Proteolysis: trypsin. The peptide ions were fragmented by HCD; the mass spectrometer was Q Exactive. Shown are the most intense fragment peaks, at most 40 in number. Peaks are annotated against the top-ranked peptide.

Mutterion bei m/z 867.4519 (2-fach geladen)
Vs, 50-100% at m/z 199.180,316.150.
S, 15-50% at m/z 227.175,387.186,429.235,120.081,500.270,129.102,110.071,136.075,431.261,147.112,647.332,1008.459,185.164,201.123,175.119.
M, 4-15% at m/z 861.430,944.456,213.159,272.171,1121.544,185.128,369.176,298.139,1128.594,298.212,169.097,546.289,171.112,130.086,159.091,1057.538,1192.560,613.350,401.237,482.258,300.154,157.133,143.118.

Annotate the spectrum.
147.112: y1 +K
431.261: y4 +NGL
546.289: y5 +D
647.332: y6 +T
861.430: y8 +DV
1008.459: y9 +M[+15.9949]
1121.544: y10 +I
227.175: b2 +II
429.235: b4 +SD
613.350: b6 +LA
129.102: y1-H2O
130.086: y1-NH3
199.180: a2
401.237: a4
143.118: GL-CO internal
157.133: LA-CO internal
171.112: GL internal
185.128: LA internal
201.123: IS internal
298.139: ISD-H2O internal
298.212: LAI internal
300.154: DLA internal
316.150: ISD internal
387.186: SDLA internal

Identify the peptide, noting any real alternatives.
IISDLAIM[+15.9949]DVTDNGLK
Confidence: 90%
Runners-up: IISDALIM[+15.9949]DVTDNGLK (prob. 5%)
These differ by one swap of neighbours.